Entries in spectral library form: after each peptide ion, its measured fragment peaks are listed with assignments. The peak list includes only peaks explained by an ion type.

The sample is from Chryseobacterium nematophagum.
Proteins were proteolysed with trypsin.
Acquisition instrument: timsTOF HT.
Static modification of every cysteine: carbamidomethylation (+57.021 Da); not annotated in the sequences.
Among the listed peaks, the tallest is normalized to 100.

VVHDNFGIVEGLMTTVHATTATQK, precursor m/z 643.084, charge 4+
- 769.365 (100) = b7,
- 1459.763 (84) = y14,
- 882.446 (74) = b8,
- 1289.656 (44) = y12,
- 857.450 (36) = y8,
- 794.902 (21) = y15++,
- 854.454 (16) = a8,
- 712.344 (16) = b6,
- 1570.792 (15) = y15-H2O,
- 720.392 (13) = y7,
- 844.440 (13) = y16++,
- 702.380 (12) = y7-H2O,
- 649.354 (12) = y6,
- 785.896 (11) = y15-H2O++,
- 981.517 (11) = b9,
- 1167.585 (10) = b11,
- 956.514 (10) = y9,
- 1158.612 (9) = y11,
- 1669.871 (9) = y16-H2O,
- 1441.749 (9) = y14-H2O,
- 300.156 (8) = int EGL,
- 385.185 (7) = b7++,
- 548.306 (7) = y5,
- 752.332 (7) = b7-NH3,
- 701.871 (7) = y13++
Confidence in the match: 0.99

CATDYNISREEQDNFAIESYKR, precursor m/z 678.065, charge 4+
- 682.353 (100) = y5,
- 795.437 (95) = y6,
- 866.475 (67) = y7,
- 553.310 (34) = y4,
- 2262.083 (28) = y18,
- 1843.763 (24) = b15,
- 2099.025 (22) = y17,
- 1696.683 (18) = b14,
- 1871.901 (16) = y15,
- 1565.640 (15) = b13-NH3,
- 2245.074 (15) = y18-NH3,
- 1678.669 (15) = b14-H2O,
- 827.059 (15) = y20+++ iso1,
- 1582.633 (13) = b13,
- 2461.157 (12) = y20-NH3,
- 1896.786 (10) = b16-H2O,
- 2377.118 (9) = y19,
- 725.252 (9) = b6,
- 611.215 (9) = b5,
- 913.382 (9) = b15-H2O++,
- 826.720 (8) = y20+++,
- 1984.981 (8) = y16,
- 793.041 (8) = y19+++,
- 448.154 (8) = b4
Confidence in the match: 0.99

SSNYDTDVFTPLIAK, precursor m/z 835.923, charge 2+
- 789.490 (100) = y7,
- 541.372 (100) = y5,
- 1219.661 (59) = y11,
- 1003.584 (58) = y9,
- 1104.633 (53) = y10,
- 642.420 (45) = y6,
- 888.563 (44) = y8,
- 567.204 (30) = b5,
- 882.347 (28) = b8,
- 864.332 (27) = b8-H2O,
- 452.176 (22) = b4,
- 1382.728 (22) = y12,
- 783.284 (19) = b7,
- 424.185 (18) = a4,
- 668.250 (16) = b6,
- 765.268 (14) = b7-H2O,
- 393.140 (13) = int NYD,
- 827.403 (12) = prec-NH3++,
- 826.913 (11) = prec-H2O++
Confidence in the match: 0.99